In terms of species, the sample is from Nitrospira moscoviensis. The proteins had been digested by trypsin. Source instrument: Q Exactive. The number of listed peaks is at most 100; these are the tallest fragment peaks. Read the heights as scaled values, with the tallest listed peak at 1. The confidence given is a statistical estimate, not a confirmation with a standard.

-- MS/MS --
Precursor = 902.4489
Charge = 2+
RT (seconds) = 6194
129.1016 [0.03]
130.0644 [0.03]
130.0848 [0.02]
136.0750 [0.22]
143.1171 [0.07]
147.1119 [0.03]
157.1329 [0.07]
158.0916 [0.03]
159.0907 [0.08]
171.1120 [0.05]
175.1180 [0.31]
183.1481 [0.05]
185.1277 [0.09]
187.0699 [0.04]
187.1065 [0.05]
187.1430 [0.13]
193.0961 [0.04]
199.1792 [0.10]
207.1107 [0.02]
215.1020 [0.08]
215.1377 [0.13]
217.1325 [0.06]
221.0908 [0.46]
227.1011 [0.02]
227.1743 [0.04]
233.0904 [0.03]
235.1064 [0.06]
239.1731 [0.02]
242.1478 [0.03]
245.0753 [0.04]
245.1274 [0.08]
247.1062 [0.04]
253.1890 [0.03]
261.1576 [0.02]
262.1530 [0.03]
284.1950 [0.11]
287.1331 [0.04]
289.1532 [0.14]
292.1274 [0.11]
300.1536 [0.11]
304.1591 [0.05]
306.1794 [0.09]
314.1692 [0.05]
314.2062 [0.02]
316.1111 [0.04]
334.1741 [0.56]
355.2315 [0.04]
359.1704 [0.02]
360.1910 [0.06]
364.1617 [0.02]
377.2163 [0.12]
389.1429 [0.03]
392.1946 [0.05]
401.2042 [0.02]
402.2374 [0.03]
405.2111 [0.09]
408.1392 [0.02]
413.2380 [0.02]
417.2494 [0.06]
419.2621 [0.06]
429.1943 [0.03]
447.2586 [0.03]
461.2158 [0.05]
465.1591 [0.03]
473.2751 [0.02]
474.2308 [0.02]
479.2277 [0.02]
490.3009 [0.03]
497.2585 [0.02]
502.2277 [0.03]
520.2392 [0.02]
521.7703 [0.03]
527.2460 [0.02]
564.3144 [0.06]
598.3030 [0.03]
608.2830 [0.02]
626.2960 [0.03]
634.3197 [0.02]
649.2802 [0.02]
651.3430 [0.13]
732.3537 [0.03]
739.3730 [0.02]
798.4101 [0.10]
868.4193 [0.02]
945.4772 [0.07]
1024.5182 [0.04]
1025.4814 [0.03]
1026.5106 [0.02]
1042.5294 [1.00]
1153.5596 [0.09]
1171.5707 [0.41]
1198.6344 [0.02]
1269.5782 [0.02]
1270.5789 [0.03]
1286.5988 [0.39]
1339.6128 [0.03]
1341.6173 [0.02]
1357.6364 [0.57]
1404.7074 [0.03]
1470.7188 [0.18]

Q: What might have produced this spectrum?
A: YGIIADEPFFSFLER
P(correct): 0.99

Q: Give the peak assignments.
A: 1042.5294 is y8, 1357.6364 is y11, 334.1741 is b3, 221.0908 is b2, 1171.5707 is y9, 1286.5988 is y10, 175.1180 is y1, 136.0750 is imm. Y, 1470.7188 is y12, 651.3430 is y5, 300.1536 is int IAD, 284.1950 is int GII, 199.1792 is int II-28, 798.4101 is y6, 1153.5596 is b10, 185.1277 is int IA, 306.1794 is a3, 245.1274 is int PF, 157.1329 is int IA-28, 945.4772 is y7, 143.1171 is int GI-28, 217.1325 is int PF-28, 564.3144 is y4, 235.1064 is int FS, 419.2621 is a4, 304.1591 is y2, 392.1946 is int PFF, 171.1120 is int GI, 245.0753 is int DE, 193.0961 is a2, 227.1743 is int II, 355.2315 is int GIIA, 187.0699 is int AD, 316.1111 is int ADE, 287.1331 is y2-17, 1024.5182 is y8-18, 158.0916 is y1-17, 1339.6128 is y11-18, 429.1943 is int IADE, 521.7703 is y8^2, 626.2960 is int PFFSF, 447.2586 is b4, 1270.5789 is y10-17 M+1, 1269.5782 is y10-17, 261.1576 is int FL, 479.2277 is int PFFS, 634.3197 is y5-17, 227.1011 is int EP, 739.3730 is int PFFSFL, 413.2380 is int IIAD, 207.1107 is int FS-28

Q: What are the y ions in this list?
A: y1, y2, y4, y5, y6, y7, y8, y9, y10, y11 and y12.

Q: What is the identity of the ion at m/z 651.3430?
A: For m/z 651.3430, the assignment is y5: the last 5 residues (SFLER), charge 1+.

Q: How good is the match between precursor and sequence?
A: The mass error is -2.6 ppm, as the calculated m/z is 902.4512.